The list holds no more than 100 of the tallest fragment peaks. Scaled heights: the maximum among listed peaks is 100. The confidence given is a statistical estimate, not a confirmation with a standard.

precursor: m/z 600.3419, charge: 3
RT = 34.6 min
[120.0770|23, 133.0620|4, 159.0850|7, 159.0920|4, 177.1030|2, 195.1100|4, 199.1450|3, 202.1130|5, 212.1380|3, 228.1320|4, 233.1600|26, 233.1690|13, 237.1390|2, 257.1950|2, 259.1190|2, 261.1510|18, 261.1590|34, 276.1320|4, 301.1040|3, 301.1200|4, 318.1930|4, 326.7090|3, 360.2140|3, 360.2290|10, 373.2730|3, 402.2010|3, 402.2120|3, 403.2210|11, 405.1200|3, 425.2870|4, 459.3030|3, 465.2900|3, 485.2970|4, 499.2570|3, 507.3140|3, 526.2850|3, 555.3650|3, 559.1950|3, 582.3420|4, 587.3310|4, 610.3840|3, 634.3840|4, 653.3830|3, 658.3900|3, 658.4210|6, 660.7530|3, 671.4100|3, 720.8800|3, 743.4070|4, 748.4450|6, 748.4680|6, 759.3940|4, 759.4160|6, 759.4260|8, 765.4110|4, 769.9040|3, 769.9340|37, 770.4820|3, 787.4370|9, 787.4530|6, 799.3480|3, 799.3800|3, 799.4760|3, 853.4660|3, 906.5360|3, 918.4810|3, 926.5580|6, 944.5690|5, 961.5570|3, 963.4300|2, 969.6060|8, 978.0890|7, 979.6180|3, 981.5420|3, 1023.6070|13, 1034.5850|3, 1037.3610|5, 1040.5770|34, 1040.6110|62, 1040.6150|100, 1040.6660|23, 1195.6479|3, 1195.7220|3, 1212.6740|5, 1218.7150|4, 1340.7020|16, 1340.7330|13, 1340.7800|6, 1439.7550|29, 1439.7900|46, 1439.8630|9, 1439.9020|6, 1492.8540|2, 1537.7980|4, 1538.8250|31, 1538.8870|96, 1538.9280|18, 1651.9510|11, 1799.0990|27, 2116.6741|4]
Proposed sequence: FLVVQGDPRELRLWA, very high, 99%
Modifications: none; Calculated mass: 1797.9890 Da; Share of listed intensity explained: 34%; Cleavages seen: 9 of 14; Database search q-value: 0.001; Source protein: Sortilin-related receptor (SORL1, Q92673); Protein positions: 48-62; Organism: Homo sapiens
Fragment ions: y2 = 276.1320, y5 = 658.3900, y6 = 787.4530, y8 = 1040.6110, y10 = 1212.6740, y11 = 1340.7020, y12 = 1439.7900, y13 = 1538.8250, y13++ = 769.9340, y14 = 1651.9510, b2 = 261.1590, b3 = 360.2290, b4 = 459.3030, b7 = 759.3940, y7-NH3 = 926.5580, y8-NH3 = 1023.6070, y10-NH3 = 1195.6479, a1 = 120.0770, a2 = 233.1690, int(QGD) = 301.1200, W immonium = 159.0920

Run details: Sample organism: Homo sapiens. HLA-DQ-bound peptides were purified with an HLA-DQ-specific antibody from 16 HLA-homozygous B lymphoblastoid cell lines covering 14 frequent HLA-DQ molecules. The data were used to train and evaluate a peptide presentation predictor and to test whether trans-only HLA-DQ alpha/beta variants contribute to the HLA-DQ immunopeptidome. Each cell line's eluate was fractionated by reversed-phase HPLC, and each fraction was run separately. Sample conditions: run type: fraction series; strain: IHW09023; material: HLA-homozygous B lymphoblastoid cells; medium: RPMI with 15% fetal bovine serum and sodium pyruvate; extract: HLA-DQ-bound peptides (SPVL3 antibody affinity eluate); fraction: RP-HPLC fraction 25. The peptides under study were measured in the absence of a protease digestion step. Acquired on TripleTOF 5600.